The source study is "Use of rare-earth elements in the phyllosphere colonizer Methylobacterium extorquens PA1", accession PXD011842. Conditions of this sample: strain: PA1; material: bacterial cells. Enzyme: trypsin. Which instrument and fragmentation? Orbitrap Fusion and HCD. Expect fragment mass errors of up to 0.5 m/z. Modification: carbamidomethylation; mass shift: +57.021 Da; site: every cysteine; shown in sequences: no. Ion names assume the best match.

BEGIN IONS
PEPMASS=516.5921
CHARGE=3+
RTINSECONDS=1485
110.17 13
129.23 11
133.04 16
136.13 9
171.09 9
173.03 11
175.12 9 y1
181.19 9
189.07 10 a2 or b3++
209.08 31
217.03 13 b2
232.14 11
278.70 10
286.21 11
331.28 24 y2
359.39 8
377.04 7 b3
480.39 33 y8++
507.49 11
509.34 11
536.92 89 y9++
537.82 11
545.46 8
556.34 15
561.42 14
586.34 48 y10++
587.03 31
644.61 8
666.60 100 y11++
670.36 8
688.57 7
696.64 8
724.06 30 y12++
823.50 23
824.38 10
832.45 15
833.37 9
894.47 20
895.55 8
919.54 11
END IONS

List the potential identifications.
TDCVIIQSQGDRR
P(correct): 99%

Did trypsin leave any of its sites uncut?
1 (after R12).

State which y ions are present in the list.
y1, y2, y8, y9, y10, y11 and y12.

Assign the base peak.
mz=666.60; ion=y11++; description=the last 11 residues (CVIIQSQGDRR), charge 2+

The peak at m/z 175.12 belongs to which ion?
m/z 175.12 corresponds to y1, i.e. the last residue (R), charge 1+.